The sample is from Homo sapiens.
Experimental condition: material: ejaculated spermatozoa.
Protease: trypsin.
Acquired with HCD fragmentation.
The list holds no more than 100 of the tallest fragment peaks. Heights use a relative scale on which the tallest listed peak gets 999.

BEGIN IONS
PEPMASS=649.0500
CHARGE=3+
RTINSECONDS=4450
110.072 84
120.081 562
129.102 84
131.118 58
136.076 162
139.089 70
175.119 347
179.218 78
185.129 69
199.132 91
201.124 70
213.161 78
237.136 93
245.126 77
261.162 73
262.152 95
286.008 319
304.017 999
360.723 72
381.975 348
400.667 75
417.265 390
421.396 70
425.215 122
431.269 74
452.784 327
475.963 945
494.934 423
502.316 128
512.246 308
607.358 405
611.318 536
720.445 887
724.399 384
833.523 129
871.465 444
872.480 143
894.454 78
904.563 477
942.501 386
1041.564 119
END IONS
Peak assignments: {"175.119": "y1 +R", "262.152": "y2 +S", "425.215": "y3 +Y", "512.246": "y4 +S", "611.318": "y5 +V", "724.399": "y6 +L", "871.465": "y7 +F", "942.501": "y8 +A", "1041.564": "y9 +V", "237.136": "b2 +HV", "607.358": "b6", "720.445": "b7 +L", "360.723": "b7(2+)", "833.523": "b8 +L", "417.265": "b8(2+)", "904.563": "b9 +A", "452.784": "b9(2+)", "502.316": "b10(2+) +V", "245.126": "y2-NH3", "185.129": "int(LA)", "201.124": "int(LS)", "213.161": "int(VL)", "261.162": "int(FL)", "110.072": "immonium H", "120.081": "immonium F", "136.076": "immonium Y"}
Call: HVLSLGLLAVAFLVSYSR
Confidence in the match: confident
Other candidates: n/a
Mods: none; Calculated mass: 1944.1197 Da; Mass error: +4.4 ppm; Cleavages seen: 13 of 17; Protein match: Dolichyldiphosphatase 1 (DOLPP1, Q86YN1); Protein positions: 137-154; Protein's organism: Homo sapiens